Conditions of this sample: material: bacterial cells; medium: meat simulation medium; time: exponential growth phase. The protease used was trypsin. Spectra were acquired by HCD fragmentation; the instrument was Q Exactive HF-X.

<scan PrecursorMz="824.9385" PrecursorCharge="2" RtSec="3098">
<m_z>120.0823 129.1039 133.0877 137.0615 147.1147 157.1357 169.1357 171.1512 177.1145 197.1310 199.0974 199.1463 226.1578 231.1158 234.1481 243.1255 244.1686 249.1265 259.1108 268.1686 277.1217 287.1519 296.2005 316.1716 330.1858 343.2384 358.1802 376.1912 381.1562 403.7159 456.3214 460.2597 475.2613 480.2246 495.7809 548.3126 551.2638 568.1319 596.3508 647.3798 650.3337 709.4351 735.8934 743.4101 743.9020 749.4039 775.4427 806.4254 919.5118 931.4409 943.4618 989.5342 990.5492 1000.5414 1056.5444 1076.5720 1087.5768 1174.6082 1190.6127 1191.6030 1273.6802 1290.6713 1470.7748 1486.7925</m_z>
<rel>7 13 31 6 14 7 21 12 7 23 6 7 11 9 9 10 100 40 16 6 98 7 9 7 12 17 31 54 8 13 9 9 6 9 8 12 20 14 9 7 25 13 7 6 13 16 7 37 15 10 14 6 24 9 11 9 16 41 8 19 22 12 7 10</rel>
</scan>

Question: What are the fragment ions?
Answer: 147.11 = y1+, 244.17 = y2+, 343.24 = y3+, 456.32 = y4+, 1000.54 = y9+, 1087.58 = y10+, 1174.61 = y11+, 1273.68 = y12+, 277.12 = b2+, 376.19 = b3+, 475.26 = b4+, 129.10 = y1-H2O+, 226.16 = y2-H2O+, 259.11 = b2-H2O+, 358.18 = b3-H2O+, 249.13 = a2+, 169.14 = VP-CO internal, 171.15 = VV-CO internal, 197.13 = VP internal, 199.15 = VV internal, 120.08 = imm(F)

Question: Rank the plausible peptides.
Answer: EFVVSSSDNDIIVPK
Probability correct: 0.99

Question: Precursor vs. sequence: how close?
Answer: The theoretical value, m/z 824.9251, yields a relative error of +16.3 ppm.

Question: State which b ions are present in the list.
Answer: b2, b3 and b4.

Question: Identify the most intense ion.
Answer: Ion y2+ is the peak at m/z 244.1686: the last 2 residues (PK), charge 1+.